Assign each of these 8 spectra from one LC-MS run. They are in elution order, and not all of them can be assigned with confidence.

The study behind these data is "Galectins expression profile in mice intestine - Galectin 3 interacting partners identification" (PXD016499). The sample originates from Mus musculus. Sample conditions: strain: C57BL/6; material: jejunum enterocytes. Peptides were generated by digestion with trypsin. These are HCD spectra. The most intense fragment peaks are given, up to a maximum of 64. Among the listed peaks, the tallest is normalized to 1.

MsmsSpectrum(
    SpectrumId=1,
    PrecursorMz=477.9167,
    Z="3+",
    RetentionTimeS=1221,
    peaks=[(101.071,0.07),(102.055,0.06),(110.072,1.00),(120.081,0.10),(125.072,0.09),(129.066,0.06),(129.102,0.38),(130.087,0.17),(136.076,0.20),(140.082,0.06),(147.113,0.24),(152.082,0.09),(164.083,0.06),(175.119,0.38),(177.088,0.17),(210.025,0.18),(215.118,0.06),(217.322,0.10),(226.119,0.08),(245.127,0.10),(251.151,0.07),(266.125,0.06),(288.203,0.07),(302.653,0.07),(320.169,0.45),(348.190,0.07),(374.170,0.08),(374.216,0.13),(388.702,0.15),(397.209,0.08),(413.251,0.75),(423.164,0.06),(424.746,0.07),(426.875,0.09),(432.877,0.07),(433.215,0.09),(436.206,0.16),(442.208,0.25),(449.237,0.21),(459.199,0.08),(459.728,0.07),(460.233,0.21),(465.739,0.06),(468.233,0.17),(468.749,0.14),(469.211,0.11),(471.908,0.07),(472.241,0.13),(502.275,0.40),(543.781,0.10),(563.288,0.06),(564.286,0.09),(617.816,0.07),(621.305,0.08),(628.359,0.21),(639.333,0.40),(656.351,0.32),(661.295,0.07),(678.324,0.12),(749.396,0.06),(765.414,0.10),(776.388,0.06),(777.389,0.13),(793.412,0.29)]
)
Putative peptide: [Acetyl]-RFGGPVHHQAQR 80% / none of these 20%
Observed mass: 1430.728 Da
Annotated peaks: 101.071 immonium Q | 110.072 immonium H | 120.081 immonium F | 175.119 y1 | 266.125 internal HQ | 320.169 y5^2 | 374.216 y3 | 388.702 y6^2 | 397.209 b7^2 | 460.233 b4 | 465.739 b8^2 | 471.908 precursor-18^3 | 472.241 precursor-17^3 | 502.275 y4 | 543.781 y10^2 | 628.359 a6 | 639.333 y5 | 656.351 b6 | 765.414 a7 | 776.388 y6 | 793.412 b7

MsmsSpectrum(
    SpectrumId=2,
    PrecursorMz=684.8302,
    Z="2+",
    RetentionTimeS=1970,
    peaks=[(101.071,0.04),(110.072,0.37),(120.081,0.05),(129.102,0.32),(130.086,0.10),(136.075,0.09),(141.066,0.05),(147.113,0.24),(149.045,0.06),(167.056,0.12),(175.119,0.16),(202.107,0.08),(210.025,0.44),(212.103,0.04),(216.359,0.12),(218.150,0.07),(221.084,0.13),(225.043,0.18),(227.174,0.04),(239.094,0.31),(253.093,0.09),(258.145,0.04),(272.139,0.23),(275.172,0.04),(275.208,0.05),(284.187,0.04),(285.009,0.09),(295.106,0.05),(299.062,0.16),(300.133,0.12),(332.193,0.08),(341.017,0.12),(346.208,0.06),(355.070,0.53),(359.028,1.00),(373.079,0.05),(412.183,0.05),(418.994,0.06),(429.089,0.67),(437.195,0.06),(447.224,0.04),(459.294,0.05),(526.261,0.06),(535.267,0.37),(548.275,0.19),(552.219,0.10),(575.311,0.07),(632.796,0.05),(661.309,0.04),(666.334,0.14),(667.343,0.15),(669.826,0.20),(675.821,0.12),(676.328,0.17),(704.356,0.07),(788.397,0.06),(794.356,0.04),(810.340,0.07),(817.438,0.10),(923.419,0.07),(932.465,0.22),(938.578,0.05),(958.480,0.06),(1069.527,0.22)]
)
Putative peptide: [Delta:H(2)C(2)]-SWHDIEKDNAK 50% / none of these 50%
Observed mass: 1367.646 Da
Annotated peaks: 110.072 immonium H | 129.102 y1-18 | 130.086 y1-17 | 147.113 y1 | 218.150 y2 | 272.139 a2 | 300.133 b2 | 332.193 y3 | 437.195 b3 | 447.224 y4 | 526.261 y9-18^2 | 535.267 y9^2 | 552.219 b4 | 575.311 y5 | 675.821 precursor-18^2 | 676.328 precursor-17^2 | 704.356 y6 | 794.356 b6 | 817.438 y7 | 932.465 y8 | 1069.527 y9

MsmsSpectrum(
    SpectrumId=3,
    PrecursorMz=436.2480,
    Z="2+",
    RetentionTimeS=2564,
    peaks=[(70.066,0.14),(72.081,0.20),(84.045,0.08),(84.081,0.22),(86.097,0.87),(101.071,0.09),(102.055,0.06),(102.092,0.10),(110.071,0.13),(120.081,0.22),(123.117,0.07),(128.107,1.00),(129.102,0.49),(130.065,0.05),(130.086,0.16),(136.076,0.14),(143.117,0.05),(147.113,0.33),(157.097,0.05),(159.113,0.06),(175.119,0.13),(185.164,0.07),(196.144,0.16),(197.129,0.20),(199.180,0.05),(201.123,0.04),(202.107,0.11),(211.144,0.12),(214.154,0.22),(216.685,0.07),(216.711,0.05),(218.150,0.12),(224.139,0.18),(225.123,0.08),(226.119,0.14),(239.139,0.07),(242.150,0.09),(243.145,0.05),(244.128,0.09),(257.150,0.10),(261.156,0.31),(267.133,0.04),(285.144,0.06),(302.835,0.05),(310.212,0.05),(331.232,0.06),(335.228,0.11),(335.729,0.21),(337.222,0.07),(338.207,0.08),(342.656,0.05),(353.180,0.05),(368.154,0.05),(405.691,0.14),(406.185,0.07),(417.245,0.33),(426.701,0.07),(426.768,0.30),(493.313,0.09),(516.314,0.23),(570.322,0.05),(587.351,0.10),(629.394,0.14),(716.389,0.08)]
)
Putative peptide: [Acetyl]-LEQQLAK 75% / none of these 25%
Observed mass: 870.481 Da
Annotated peaks: 84.045 immonium E-18 | 84.081 immonium K-17 | 86.097 immonium L/I | 101.071 immonium Q | 102.055 immonium E | 128.107 a1 | 129.102 y1-18 | 130.086 y1-17 | 147.113 y1 | 201.123 y2-17 | 218.150 y2 | 257.150 a2 | 267.133 b2-18 | 285.144 b2 | 331.232 y3 | 570.322 y5-17 | 587.351 y5 | 716.389 y6

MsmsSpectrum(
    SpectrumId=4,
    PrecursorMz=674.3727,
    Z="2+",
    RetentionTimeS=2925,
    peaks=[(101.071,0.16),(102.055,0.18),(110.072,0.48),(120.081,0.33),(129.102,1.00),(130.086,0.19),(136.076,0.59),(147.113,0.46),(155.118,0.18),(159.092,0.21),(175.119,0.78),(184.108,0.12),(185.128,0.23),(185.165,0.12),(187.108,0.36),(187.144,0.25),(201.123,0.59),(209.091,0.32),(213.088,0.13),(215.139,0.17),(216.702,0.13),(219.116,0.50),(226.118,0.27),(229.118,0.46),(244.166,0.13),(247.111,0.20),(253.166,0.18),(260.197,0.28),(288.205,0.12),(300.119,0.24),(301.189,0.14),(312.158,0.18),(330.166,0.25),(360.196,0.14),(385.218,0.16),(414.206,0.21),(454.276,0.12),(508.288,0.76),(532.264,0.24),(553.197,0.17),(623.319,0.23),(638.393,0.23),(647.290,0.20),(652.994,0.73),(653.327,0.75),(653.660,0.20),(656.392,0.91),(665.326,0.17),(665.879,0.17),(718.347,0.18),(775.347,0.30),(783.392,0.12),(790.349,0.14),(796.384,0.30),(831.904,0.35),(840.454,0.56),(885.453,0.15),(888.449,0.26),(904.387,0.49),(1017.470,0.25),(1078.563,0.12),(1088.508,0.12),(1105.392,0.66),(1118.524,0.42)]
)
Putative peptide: LRDVAAVN[Deamidated]GLYR 75% / none of these 25%
Observed mass: 1346.731 Da
Annotated peaks: 136.076 immonium Y | 175.119 y1 | 253.166 b2-17 | 385.218 b3 | 508.288 y4 | 623.319 y5 | 840.454 b8 | 1078.563 y10

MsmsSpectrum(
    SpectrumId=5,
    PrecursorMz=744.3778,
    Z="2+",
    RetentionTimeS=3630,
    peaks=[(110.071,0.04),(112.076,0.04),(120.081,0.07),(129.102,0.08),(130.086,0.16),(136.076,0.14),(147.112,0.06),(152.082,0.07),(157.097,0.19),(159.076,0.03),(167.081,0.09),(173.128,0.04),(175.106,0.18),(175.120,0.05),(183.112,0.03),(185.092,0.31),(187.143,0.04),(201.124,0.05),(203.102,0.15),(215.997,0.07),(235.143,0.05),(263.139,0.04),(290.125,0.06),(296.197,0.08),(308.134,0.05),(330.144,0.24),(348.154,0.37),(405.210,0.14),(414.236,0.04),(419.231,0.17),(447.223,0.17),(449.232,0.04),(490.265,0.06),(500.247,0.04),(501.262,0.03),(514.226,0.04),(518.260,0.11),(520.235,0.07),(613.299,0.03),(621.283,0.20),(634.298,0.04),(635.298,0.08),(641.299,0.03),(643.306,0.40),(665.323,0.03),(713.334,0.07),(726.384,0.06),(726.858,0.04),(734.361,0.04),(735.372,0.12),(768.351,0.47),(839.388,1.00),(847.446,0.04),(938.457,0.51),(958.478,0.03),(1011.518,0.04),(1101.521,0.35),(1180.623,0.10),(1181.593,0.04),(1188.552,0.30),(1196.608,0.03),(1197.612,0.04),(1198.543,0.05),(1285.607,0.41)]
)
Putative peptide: [Acetyl]-HQSFVLVGETGSGK 35% / none of these 65%
Observed mass: 1486.741 Da
Annotated peaks: 110.071 immonium H | 120.081 immonium F | 129.102 y1-18 | 130.086 y1-17 | 147.112 y1 | 152.082 a1 | 290.125 b2-18 | 308.134 b2 | 447.223 b8-17^2 | 449.232 y5 | 634.298 b12-17^2 | 635.298 y7 | 641.299 b5 | 734.361 y8 | 735.372 precursor-18^2 | 847.446 y9 | 1180.623 y12

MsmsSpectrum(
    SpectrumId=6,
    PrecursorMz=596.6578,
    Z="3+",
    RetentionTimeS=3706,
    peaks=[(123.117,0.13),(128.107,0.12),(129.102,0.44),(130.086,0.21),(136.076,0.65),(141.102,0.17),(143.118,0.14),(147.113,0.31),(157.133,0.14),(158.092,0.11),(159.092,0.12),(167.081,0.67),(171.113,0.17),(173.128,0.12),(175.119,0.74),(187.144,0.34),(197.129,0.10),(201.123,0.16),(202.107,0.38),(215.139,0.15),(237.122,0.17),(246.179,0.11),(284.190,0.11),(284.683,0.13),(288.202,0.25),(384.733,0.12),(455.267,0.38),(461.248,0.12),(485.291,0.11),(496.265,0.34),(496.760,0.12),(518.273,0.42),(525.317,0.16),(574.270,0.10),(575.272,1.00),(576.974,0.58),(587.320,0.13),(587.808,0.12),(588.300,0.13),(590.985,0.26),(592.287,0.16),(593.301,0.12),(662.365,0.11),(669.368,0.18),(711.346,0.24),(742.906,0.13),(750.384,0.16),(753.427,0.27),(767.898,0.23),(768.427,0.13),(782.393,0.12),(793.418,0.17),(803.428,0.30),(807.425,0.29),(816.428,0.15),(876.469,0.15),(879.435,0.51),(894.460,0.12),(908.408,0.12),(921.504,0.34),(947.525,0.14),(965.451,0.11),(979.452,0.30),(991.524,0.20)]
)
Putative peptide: [Delta:H(2)C(2)]-RASALIDRPAPYFER 55% / none of these 45%
Observed mass: 1786.952 Da
Annotated peaks: 136.076 immonium Y | 158.092 y1-17 | 175.119 y1 | 455.267 b8^2 | 518.273 y8^2 | 525.317 b5 | 590.985 precursor-17^3 | 669.368 b12^2 | 711.346 y5 | 742.906 b13^2 | 753.427 b7 | 767.898 y13^2 | 803.428 y14^2 | 807.425 b14^2 | 879.435 y7

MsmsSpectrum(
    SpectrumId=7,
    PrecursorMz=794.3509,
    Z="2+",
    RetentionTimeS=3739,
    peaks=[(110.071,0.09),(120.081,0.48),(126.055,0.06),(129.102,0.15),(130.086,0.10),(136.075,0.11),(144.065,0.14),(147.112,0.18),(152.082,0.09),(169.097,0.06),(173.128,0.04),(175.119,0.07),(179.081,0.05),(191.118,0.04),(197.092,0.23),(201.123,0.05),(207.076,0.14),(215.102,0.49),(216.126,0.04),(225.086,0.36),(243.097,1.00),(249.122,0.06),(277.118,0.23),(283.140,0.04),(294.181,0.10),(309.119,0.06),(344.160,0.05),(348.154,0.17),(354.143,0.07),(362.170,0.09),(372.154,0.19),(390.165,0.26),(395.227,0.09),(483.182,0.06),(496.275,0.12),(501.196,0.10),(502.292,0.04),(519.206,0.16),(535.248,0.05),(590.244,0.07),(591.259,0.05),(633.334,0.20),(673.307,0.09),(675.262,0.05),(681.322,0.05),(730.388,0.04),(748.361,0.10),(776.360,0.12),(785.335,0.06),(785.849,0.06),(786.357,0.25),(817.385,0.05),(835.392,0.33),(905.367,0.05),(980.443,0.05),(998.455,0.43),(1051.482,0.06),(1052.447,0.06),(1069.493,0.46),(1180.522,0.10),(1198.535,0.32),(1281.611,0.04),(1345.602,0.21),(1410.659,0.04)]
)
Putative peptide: [Acetyl]-EAFEAYSDHTTFK 75% / none of these 25%
Observed mass: 1586.687 Da
Annotated peaks: 110.071 immonium H | 120.081 immonium F | 129.102 y1-18 | 130.086 y1-17 | 136.075 immonium Y | 144.065 a1 | 147.112 y1 | 215.102 a2 | 225.086 b2-18 | 243.097 b2 | 249.122 internal TF | 277.118 internal FE | 294.181 y2 | 348.154 internal AFE | 362.170 a3 | 372.154 b3-18 | 390.165 b3 | 395.227 y3 | 496.275 y4 | 501.196 b4-18 | 519.206 b4 | 535.248 y9^2 | 590.244 b5 | 591.259 y10-17^2 | 633.334 y5 | 673.307 y11^2 | 748.361 y6 | 817.385 y7-18 | 835.392 y7 | 980.443 y8-18 | 998.455 y8 | 1051.482 y9-18 | 1069.493 y9 | 1180.522 y10-18 | 1198.535 y10 | 1345.602 y11

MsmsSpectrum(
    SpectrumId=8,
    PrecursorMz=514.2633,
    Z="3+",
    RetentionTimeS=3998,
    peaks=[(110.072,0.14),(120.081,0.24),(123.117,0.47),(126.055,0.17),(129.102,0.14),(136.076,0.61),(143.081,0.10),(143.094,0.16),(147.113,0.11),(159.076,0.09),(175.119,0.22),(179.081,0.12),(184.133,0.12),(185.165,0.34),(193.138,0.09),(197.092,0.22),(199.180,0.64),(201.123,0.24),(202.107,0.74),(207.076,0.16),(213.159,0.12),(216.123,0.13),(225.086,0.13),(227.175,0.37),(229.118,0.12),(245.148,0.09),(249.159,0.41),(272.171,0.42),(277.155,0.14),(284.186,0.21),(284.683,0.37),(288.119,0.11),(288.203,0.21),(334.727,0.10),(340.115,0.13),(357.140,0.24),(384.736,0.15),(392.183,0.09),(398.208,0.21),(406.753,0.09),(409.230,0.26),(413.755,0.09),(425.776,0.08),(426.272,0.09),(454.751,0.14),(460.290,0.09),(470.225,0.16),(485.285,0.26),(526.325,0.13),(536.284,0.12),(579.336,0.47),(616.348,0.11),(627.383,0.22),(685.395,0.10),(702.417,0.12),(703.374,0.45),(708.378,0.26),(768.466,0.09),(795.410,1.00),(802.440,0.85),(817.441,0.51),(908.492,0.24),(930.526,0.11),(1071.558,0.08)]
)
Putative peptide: [Acetyl]-QADLYISEGLHPR 80% / none of these 20%
Observed mass: 1539.768 Da
Annotated peaks: 110.072 immonium H | 136.076 immonium Y | 143.081 a1 | 175.119 y1 | 225.086 b2-17 | 272.171 y2 | 340.115 b3-17 | 357.140 b3 | 392.183 internal DLY | 398.208 y7^2 | 409.230 y3 | 454.751 y8^2 | 470.225 b4 | 536.284 y9^2 | 579.336 y5 | 708.378 y6 | 795.410 y7 | 908.492 y8 | 1071.558 y9